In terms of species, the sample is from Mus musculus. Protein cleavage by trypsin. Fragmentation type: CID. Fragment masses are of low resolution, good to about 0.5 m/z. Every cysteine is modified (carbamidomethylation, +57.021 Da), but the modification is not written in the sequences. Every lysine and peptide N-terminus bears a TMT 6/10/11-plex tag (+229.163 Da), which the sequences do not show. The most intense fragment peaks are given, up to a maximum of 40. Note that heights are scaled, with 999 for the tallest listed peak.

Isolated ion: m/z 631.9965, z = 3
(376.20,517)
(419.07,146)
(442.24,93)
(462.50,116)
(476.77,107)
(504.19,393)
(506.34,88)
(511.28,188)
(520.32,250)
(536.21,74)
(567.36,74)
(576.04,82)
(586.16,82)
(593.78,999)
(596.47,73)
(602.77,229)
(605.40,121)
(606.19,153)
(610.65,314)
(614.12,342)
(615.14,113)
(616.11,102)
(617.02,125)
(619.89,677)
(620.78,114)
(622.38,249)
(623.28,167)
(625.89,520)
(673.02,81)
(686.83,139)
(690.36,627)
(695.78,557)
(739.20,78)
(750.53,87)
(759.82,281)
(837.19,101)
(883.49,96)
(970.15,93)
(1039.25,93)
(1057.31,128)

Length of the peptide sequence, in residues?
The peptide is 14 residues long.

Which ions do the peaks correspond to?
{"376.20": "y1", "504.19": "y2", "690.36": "y4", "837.19": "y5", "506.34": "y7++", "739.20": "b5", "883.49": "b7", "442.24": "b7++", "1057.31": "b9", "602.77": "b10++", "695.78": "b12++", "759.82": "b13++", "476.77": "b8-H2O++", "520.32": "b9-H2O++", "593.78": "b10-H2O++", "622.38": "b11-H2O++", "686.83": "b12-H2O++", "625.89": "prec-H2O+++"}

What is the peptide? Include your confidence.
TFGGFGSSSFGEQK (confidence 99%)

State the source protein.
Nuclear pore complex protein Nup214 (Nup214, Q80U93), residues 1924 to 1937.